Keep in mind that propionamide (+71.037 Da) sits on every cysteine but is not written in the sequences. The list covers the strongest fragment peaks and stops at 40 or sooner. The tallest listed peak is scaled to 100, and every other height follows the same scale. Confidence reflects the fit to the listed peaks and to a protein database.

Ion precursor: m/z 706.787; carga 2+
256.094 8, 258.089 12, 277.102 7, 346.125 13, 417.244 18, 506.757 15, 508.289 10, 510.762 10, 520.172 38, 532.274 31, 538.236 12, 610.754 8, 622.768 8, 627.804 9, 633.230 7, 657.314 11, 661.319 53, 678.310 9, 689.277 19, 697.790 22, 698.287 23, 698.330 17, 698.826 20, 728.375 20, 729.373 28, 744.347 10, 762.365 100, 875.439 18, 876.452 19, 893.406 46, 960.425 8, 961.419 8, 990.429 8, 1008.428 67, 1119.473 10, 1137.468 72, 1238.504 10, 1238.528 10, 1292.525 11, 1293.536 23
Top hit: CTEDMTEDELR
Probability correct: 99%
Elemental formula: C54H89N15O25S2
Theoretical neutral mass: 1411.5595 Da
Matched intensity: 64%
Cleavages seen: 8 of 10
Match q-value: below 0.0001
Taxon: Homo sapiens
Neutral mass: 1411.559 Da
Residues whose order the peaks leave open: E9-R11
Interpreted peaks:
256.094 8 [?], 258.089 12 [b2-H2O], 277.102 7 [?], 346.125 13 [internal TED], 417.244 18 [y3], 506.757 15 [?], 508.289 10 [?], 510.762 10 [?], 520.172 38 [b4], 532.274 31 [y4], 538.236 12 [?], 610.754 8 [y10-H2O^2], 622.768 8 [?], 627.804 9 [?], 633.230 7 [?], 657.314 11 [?], 661.319 53 [y5], 678.310 9 [?], 689.277 19 [?], 697.790 22 [parent-H2O^2], 698.287 23 [parent-NH3^2], 698.330 17 [?], 698.826 20 [?], 728.375 20 [?], 729.373 28 [?], 744.347 10 [y6-H2O], 762.365 100 [y6], 875.439 18 [?], 876.452 19 [?], 893.406 46 [y7], 960.425 8 [?], 961.419 8 [?], 990.429 8 [y8-H2O], 1008.428 67 [y8], 1119.473 10 [y9-H2O], 1137.468 72 [y9], 1238.504 10 [?], 1238.528 10 [y10], 1292.525 11 [?], 1293.536 23 [?]

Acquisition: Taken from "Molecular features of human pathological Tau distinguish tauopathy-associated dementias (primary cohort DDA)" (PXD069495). Sample organism: Homo sapiens. Sample conditions: material: cerebral cortex; clinical group: chronic traumatic encephalopathy; extract: sarkosyl-insoluble fraction. The digestion used trypsin. Instrument used: timsTOF Pro.